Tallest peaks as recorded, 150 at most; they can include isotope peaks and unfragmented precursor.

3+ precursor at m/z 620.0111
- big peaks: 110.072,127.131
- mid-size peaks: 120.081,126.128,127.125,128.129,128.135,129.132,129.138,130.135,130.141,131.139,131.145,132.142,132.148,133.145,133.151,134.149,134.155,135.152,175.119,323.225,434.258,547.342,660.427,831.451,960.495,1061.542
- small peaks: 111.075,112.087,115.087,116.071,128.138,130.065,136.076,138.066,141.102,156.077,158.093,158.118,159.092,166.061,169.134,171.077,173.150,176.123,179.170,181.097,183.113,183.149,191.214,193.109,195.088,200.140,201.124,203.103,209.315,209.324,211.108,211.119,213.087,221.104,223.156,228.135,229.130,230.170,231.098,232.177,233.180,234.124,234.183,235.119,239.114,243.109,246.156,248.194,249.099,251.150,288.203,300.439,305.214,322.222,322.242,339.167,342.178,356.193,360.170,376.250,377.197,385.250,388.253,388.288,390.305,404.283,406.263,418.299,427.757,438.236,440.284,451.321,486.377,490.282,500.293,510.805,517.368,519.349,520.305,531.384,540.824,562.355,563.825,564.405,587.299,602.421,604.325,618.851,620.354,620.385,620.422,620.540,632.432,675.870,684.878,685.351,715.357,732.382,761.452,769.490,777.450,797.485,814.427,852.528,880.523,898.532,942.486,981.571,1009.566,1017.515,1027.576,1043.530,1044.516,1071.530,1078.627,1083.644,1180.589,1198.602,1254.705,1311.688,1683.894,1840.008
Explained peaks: 110.072 = Imm-H, 111.075 = Imm-H 13C, 112.087 = Imm-R-NH3, 126.128 = reporter ion, 127.125 = reporter ion, 127.131 = reporter ion, 128.129 = reporter ion, 128.135 = reporter ion, 128.138 = reporter ion, 129.132 = reporter ion, 129.138 = reporter ion, 130.135 = reporter ion, 130.141 = reporter ion, 131.139 = reporter ion, 131.145 = reporter ion, 132.142 = reporter ion, 132.148 = reporter ion, 133.145 = reporter ion, 133.151 = reporter ion, 134.149 = reporter ion, 134.155 = reporter ion, 135.152 = reporter ion, 158.093 = y1-NH3, 175.119 = y1, 176.123 = y1 13C, 200.140 = int. VQ-CO, 203.103 = int. TE-CO, 211.119 = int. HT-CO, 213.087 = int. TE-H2O, 221.104 = int. HT-H2O, 223.156 = int. LH-CO, 228.135 = int. VQ, 229.130 = y2-NH3, 231.098 = int. TE, 239.114 = int. HT, 243.109 = int. QN, 246.156 = y2, 251.150 = int. LH, 305.214 = cleaved tag, 342.178 = int. VQN, 356.193 = int. QNL, 360.170 = y3-NH3, 377.197 = y3, 406.263 = a1, 434.258 = b1, 490.282 = y4, 519.349 = a2, 547.342 = b2, 563.825 = b7++, 587.299 = y5-NH3, 604.325 = y5, 632.432 = a3, 660.427 = b3, 675.870 = b9-H2O++, 684.878 = b9++, 715.357 = y6-NH3, 732.382 = y6, 769.490 = a4, 797.485 = b4, 814.427 = y7-NH3, 831.451 = y7, 880.523 = b5-H2O, 898.532 = b5, 942.486 = y8-H2O, 960.495 = y8, 1009.566 = b6-H2O, 1027.576 = b6, 1043.530 = y9-H2O, 1044.516 = y9-NH3, 1061.542 = y9, 1180.589 = y10-H2O, 1198.602 = y10, 1254.705 = b8, 1311.688 = y11, 1683.894 = b12
Likeliest peptide: [+304.2071]-ELLHTEVQNLMAR
Estimated probability: 99%
Runners-up: n/a
PTMs: a TMTpro tag on the N-terminus | Formula: C74[13C]7H137N21[15N]2O24S | Intensity explained: 86% | Cleavages seen: 12 of 12 | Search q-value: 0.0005 | Precursor neutral mass: 1857.011 Da | Residues the ladder does not order: none

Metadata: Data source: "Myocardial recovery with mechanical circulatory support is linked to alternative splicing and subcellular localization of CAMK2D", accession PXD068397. Origin (species): Homo sapiens. The peptides result from digestion with trypsin. Recorded on Q Exactive HF-X. Processing: isotope clusters collapsed and converted to charge 1; other peaks left as measured.